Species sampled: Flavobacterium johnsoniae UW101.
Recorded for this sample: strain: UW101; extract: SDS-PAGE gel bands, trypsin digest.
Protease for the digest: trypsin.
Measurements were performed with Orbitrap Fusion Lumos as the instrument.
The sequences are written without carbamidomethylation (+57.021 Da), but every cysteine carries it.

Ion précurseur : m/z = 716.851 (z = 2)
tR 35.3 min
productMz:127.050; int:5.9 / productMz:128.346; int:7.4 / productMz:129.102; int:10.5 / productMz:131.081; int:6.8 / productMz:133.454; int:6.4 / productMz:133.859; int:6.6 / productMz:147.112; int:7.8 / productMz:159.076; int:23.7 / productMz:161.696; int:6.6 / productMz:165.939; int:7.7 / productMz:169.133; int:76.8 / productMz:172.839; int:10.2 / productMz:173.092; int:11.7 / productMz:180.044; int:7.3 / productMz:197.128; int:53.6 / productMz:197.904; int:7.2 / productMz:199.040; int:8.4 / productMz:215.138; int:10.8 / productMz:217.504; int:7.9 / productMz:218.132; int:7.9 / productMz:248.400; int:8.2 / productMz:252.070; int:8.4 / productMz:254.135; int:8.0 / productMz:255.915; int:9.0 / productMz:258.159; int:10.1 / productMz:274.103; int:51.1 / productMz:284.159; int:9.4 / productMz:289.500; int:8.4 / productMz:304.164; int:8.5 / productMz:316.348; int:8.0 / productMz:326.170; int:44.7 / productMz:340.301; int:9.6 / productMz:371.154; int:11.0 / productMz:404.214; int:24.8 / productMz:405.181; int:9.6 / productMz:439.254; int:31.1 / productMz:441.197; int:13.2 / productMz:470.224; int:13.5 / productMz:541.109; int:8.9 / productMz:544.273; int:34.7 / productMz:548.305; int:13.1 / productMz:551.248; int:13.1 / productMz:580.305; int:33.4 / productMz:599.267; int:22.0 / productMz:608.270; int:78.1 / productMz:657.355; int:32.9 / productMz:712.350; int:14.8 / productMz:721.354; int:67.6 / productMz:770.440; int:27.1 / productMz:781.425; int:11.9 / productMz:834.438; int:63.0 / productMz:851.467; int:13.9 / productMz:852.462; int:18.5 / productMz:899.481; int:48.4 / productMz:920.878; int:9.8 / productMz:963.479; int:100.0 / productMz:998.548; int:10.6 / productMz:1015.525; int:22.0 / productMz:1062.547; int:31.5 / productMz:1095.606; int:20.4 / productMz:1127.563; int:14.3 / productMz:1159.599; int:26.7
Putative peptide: TGDPVEIIGM[+15.9949]GAEK
Assignment confidence: high, 99%
Also possible: n/a
Modifications: oxidation on M10
Elemental formula: C60H101N15O23S
Theoretical neutral mass: 1431.6915 Da
Bond coverage: 10 of 13
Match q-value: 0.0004
Species: Flavobacterium johnsoniae
Neutral mass: 1431.687 Da
Annotation: y1-H2O at 129.102, a2 at 131.081, y1 at 147.112, b2 at 159.076, internal PV-CO at 169.133, internal PV at 197.128, b3 at 274.103, internal PVE at 326.170, b4 at 371.154, y4 at 404.214, internal PVEI at 439.254, internal DPVE at 441.197, b5 at 470.224, y6-CH4SO at 544.273, y11-CH4SO(2+) at 548.305, y5 at 551.248, y11(2+) at 580.305, b6 at 599.267, y6 at 608.270, y7-CH4SO at 657.355, b7 at 712.350, y7 at 721.354, y8-CH4SO at 770.440, y8 at 834.438, y9-CH4SO at 899.481, y9 at 963.479, y10-CH4SO at 998.548, y10 at 1062.547, y11-CH4SO at 1095.606, y11 at 1159.599